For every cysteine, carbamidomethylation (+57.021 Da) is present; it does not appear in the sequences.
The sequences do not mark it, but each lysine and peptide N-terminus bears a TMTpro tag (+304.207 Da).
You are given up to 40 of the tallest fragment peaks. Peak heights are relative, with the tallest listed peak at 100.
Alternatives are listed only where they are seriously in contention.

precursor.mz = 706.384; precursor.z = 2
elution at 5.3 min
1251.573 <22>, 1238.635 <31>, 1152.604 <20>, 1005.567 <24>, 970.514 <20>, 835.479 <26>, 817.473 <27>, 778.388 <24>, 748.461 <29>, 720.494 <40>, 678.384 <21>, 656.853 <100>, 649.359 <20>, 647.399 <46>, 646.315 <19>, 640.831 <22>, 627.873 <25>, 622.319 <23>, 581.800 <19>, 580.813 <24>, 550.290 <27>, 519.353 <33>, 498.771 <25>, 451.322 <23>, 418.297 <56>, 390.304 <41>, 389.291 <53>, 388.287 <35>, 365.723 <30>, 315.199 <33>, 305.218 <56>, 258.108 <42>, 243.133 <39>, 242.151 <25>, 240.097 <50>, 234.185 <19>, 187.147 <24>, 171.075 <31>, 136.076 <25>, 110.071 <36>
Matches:
- LTQTSSTEQL 99%
Mods: only the fixed ones
Formula: C53[13C]7H103N13[15N]2O23
Monoisotopic mass: 1410.7527 Da
Explained intensity: 30%
Source protein: WD repeat-containing protein 44 (WDR44, Q5JSH3)
Precursor neutral mass: 1410.753 Da
Termini: one end was not made by the enzyme
Peak identities:
242.151 y2-H2O
243.133 y2-NH3
390.304 a1
418.297 b1
519.353 b2
646.315 y6-H2O
647.399 b3
748.461 b4
817.473 b5-H2O
835.479 b5
1005.567 b7-H2O
1152.604 b8

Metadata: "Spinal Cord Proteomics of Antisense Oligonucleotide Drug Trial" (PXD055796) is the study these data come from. Species: Homo sapiens. Sample conditions: run type: fraction series; material: spinal cord tissue; extract: high-pH reversed-phase peptide fraction; fraction: 58. For digestion, trypsin was used. Fragmentation was carried out by HCD, with Orbitrap Astral as the instrument.